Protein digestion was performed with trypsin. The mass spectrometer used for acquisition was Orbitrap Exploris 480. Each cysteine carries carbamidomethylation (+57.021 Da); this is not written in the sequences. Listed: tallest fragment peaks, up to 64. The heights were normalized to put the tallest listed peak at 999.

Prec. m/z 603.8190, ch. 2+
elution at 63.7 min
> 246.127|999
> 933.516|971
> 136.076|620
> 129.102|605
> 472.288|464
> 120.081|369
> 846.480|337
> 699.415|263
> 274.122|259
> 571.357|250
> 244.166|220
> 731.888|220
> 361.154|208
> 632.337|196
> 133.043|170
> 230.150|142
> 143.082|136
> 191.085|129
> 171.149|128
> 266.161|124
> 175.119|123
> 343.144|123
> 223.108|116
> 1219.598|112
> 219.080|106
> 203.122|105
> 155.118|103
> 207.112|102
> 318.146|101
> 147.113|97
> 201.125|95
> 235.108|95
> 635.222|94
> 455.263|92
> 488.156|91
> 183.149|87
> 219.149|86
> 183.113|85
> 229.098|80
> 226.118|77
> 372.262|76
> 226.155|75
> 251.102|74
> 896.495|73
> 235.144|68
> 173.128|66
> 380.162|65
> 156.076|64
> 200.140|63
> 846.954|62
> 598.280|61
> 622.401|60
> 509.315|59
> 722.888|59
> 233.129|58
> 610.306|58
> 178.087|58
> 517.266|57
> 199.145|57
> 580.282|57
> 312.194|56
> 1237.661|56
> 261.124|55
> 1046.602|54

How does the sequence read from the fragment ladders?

The precursor at m/z 603.8190, charge 2+, has a neutral mass of 1205.623 Da.

The y series is read from the C-terminus and starts from water plus a proton (19.018):
y1 175.119: +156.101 = R
y(n) 472.288: +297.169 = residues left unassigned
y(n) 571.357: +99.069 = V
y(n) 699.415: +128.058 = Q
y(n) 846.480: +147.065 = F
y(n) 933.516: +87.036 = S
y(n) 1046.602: +113.086 = L/I
Spacing between the final y ion and MH+: 160.03 = C(+57.02)

b-ion series, N-terminus onward, starting at 1.007 (a proton):
b2 274.122: +273.115 = possibly C(+57.02) + L/I, or S + W (order not shown)
b3 361.154: +87.032 = S

The steps fix CLSFQV(297.169 Da)R, where a mass stands for residues that they leave open. L stands for leucine or isoleucine, which have the same mass.

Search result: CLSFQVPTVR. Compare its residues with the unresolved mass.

PTV weighs 297.169, for the gap of 297.169.
Whole peptide: calculated 1205.623 Da, measured 1205.623.

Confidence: secure
Matched peaks: 120.081 Imm-F | 133.043 a1 | 173.128 internal LS-CO | 175.119 y1 | 183.113 internal LS-H2O | 201.125 internal LS | 207.112 internal SF-CO | 235.108 internal SF | 246.127 a2 | 274.122 b2 | 343.144 b3-H2O | 361.154 b3 | 455.263 y4-NH3 | 472.288 y4 | 571.357 y5 | 699.415 y6 | 846.480 y7 | 933.516 y8 | 1046.602 y9